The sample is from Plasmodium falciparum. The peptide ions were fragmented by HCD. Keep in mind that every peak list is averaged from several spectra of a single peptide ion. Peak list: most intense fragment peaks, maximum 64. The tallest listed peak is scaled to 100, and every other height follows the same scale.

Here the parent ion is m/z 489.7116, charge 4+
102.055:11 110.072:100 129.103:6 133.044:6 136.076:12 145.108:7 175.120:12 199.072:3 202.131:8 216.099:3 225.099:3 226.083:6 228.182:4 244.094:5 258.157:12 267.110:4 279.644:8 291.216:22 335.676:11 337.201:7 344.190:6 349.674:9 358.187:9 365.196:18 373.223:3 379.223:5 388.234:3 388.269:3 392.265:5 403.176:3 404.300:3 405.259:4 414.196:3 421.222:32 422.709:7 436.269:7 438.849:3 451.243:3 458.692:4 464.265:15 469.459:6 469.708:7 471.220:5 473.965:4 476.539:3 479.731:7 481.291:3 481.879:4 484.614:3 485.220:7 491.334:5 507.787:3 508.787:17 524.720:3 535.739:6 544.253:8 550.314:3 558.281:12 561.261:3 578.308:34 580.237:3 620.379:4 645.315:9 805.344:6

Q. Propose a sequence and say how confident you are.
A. (itraq4)-GYVNHENEC(cam)SHYM(ox)R
How sure: 99%

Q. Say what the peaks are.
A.
| m/z | ion |
|---|---|
| 102.055 | immonium E |
| 110.072 | immonium H |
| 133.044 | immonium C(cam) |
| 136.076 | immonium Y |
| 145.108 | intact tag |
| 175.120 | y1 |
| 202.131 | b1 |
| 216.099 | int. EN-28 |
| 225.099 | int. SH |
| 226.083 | int. EN-18 |
| 244.094 | int. EN |
| 258.157 | y2-64 |
| 267.110 | int. HE |
| 337.201 | a2 |
| 349.674 | b5-17(2+) |
| 358.187 | b5(2+) |
| 365.196 | b2 |
| 414.196 | b6-17(2+) |
| 421.222 | y3-64 |
| 422.709 | b6(2+) |
| 436.269 | a3 |
| 464.265 | b3 |
| 471.220 | b7-17(2+) |
| 479.731 | b7(2+) |
| 485.220 | y3 |
| 535.739 | b8-17(2+) |
| 544.253 | b8(2+) |
| 550.314 | a4 |
| 558.281 | y4-64 |
| 578.308 | b4 |
| 645.315 | y5-64 |
| 805.344 | y6-64 |

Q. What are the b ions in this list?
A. b1, b2, b3, b4, b5, b6, b7 and b8.

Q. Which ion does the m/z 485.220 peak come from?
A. The ion y3 accounts for m/z 485.220: the last 3 residues (YMR), charge 1+.

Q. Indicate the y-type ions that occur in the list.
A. y1 and y3.